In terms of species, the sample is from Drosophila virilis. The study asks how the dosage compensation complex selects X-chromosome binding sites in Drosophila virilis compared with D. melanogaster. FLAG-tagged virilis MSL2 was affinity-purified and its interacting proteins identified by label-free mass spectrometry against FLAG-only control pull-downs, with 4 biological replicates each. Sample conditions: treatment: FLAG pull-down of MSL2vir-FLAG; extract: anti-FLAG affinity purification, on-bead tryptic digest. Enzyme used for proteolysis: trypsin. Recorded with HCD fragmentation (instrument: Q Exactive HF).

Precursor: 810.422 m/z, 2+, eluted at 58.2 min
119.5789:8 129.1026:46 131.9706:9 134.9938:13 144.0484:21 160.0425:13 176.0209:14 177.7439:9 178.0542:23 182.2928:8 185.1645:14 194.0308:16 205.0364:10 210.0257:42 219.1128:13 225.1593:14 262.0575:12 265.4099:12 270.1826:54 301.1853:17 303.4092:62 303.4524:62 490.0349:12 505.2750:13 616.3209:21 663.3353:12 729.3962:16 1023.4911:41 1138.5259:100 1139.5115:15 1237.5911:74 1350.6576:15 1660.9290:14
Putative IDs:
#1 LGVIVDNQEFTATGR	fairly confident, 90%
Modified residues: none | Monoisotopic mass: 1618.8315 Da | Intensity explained: 36% | Bond coverage: 5 of 14 | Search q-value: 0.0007 | Measured neutral mass: 1618.829 Da | Residues whose order the peaks leave open: L1-V3, N7-F10, T11-R15
Fragment annotation: b3 (270.1826), y5 (505.2750), y9 (1023.4911), y10 (1138.5259), y11 (1237.5911), y12 (1350.6576)